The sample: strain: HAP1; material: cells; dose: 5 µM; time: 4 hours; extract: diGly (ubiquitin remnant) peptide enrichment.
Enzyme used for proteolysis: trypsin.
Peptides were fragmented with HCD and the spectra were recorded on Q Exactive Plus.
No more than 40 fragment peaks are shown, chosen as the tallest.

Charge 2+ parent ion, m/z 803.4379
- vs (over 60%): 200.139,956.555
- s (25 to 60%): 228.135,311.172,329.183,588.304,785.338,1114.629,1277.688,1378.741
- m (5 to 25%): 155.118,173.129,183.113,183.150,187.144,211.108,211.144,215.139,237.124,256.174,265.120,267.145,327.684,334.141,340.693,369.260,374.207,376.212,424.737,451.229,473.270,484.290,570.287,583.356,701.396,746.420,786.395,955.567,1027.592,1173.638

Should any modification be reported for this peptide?
Yes, this peptide carries a heavy SILAC label on K14.

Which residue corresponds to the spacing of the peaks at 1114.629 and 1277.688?
Difference 163.059, in line with tyrosine (Y) (residue mass 163.063).

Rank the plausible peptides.
* NLTYSAPLYVDITK(+8) [near certain]

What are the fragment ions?
internal-PL-CO 183.150; internal-LT-CO 187.144; a2 200.139; b2-NH3 211.108; internal-PL 211.144; internal-LT 215.139; b2 228.135; internal-TY-CO 237.124; y2 256.174; internal-TY 265.120; b3-H2O 311.172; b3 329.183; y3 369.260; internal-PLY 374.207; y4 484.290; y5 583.356; internal-PLYVD 588.304; y6 746.420; y8 956.555; y9 1027.592; y10 1114.629; y11 1277.688; y12 1378.741

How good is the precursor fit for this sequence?
With a calculated m/z of 803.4343, the error comes to +4.4 ppm.